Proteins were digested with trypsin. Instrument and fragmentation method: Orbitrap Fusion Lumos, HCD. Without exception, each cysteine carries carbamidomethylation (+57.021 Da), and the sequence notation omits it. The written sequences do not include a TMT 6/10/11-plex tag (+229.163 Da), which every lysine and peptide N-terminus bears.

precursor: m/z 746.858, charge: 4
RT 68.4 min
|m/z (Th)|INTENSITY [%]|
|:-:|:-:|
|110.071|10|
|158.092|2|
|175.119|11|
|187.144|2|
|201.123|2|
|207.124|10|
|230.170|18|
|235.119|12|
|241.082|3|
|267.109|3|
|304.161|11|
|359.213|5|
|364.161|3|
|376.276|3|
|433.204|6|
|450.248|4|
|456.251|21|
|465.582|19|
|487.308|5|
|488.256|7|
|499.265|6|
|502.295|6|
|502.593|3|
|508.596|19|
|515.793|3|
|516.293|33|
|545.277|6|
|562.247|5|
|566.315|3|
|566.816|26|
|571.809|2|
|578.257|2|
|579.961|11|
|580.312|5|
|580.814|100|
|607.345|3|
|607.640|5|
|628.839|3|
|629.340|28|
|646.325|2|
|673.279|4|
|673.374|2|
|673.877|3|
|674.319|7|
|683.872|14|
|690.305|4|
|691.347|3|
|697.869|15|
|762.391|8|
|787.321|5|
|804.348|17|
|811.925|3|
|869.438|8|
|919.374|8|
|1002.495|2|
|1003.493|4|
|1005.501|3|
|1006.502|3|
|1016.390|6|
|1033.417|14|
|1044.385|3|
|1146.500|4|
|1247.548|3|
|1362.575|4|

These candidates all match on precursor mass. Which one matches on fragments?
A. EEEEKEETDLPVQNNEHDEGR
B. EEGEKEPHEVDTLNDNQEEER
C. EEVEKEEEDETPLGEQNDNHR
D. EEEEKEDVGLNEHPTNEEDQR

B
The counts of b and y ions that match are 3 for A, 25 for B, 3 for C and 3 for D.

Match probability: 99%
Fragment annotation: 175.119 [y1+]; 304.161 [y2+]; 433.204 [y3+]; 562.247 [y4+]; 690.305 [y5+]; 804.348 [y6+]; 919.374 [y7+]; 1033.417 [y8+]; 1146.500 [y9+]; 1247.548 [y10+]; 1362.575 [y11+]; 359.213 [b1+]; 488.256 [b2+]; 545.277 [b3+]; 674.319 [b4+]; 516.293 [b5++]; 580.814 [b6++]; 629.340 [b7++]; 697.869 [b8++]; 465.582 [b8+++]; 762.391 [b9++]; 508.596 [b9+++]; 811.925 [b10++]; 869.438 [b11++]; 579.961 [b11+++]; 158.092 [y1-NH3+]; 673.279 [y5-NH3+]; 787.321 [y6-NH3+]; 1016.390 [y8-NH3+]; 571.809 [b6-H2O++]; 646.325 [a4+]; 207.124 [PH-CO internal]; 235.119 [PH internal]; 267.109 [HE internal]; 364.161 [EPH internal]; 487.308 [EK internal]; 578.257 [PHEVD internal]; 673.374 [EGEK internal]; 110.071 [imm. H]; 230.170 [cleaved tag]